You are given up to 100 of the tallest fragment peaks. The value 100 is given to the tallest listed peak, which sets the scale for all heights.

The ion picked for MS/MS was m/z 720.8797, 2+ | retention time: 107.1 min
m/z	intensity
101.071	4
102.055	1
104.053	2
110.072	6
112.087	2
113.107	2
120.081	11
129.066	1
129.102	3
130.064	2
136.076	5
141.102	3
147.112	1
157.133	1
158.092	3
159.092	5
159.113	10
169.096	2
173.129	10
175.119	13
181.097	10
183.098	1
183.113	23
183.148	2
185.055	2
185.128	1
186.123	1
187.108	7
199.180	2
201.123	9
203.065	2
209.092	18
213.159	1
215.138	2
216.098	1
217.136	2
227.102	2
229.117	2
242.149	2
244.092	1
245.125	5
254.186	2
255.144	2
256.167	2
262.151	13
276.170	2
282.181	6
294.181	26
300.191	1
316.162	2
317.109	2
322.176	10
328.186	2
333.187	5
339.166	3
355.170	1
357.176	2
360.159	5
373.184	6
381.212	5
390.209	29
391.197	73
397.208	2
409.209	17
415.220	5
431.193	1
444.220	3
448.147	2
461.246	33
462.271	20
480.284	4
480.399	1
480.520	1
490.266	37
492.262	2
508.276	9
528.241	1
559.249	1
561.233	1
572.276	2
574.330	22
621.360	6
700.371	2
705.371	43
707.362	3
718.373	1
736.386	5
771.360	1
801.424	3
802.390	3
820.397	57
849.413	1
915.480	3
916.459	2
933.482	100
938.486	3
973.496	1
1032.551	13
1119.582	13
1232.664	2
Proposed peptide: (-17.03)-QPISVLDMLAGASR (confidence 99%)
PTMs: cyclisation to pyroglutamate on the N-terminus
Molecular formula: C62H105N17O20S
Calculated monoisotopic mass: 1439.7442 Da
Explained intensity: 85%
Bonds covered: 12 of 13
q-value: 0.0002
Source protein: Trailer hitch, isoform H (tral, M9PF20)
Residues: 206-219
Organism: Drosophila melanogaster
Order not fixed by the main ion series: Q1-P2
Interpreted peaks:
  101.07 imm(Q)
  104.05 imm(M)
  112.09 imm(R-NH3)
  129.07 int AG
  157.13 int LA-CO
  158.09 y1-NH3
  159.11 int SV-CO
  169.10 int SV-H2O
  173.13 int IS-CO
  175.12 y1
  181.10 a2
  183.11 int IS-H2O
  185.13 int LA
  187.11 int SV
  201.12 int IS
  209.09 b2
  213.16 int VL
  216.10 int GAS
  229.12 int LD
  242.15 int LAG
  245.13 y2-NH3
  262.15 y2
  282.18 int ISV-H2O
  294.18 a3
  300.19 int ISV
  316.16 y3-NH3
  322.18 b3
  328.19 int VLD
  333.19 y3
  360.16 int LDM
  373.18 y4-NH3
  381.21 a4
  390.21 y4
  391.20 b4-H2O
  409.21 b4
  415.22 int SVLD
  431.19 int DMLA
  444.22 y5-NH3
  461.25 y5
  480.28 a5
  490.27 b5-H2O
  508.28 b5
  574.33 y6
  621.36 b6
  705.37 y7
  718.37 b7-H2O
  736.39 b7
  802.39 y8-H2O
  820.40 y8
  849.41 b8-H2O
  916.46 y9-NH3
  933.48 y9
  1032.55 y10
  1119.58 y11
  1232.66 y12

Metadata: The origin of the sample is Drosophila melanogaster. Proteolytic enzyme: trypsin. Instrument: Q Exactive; fragmentation: HCD.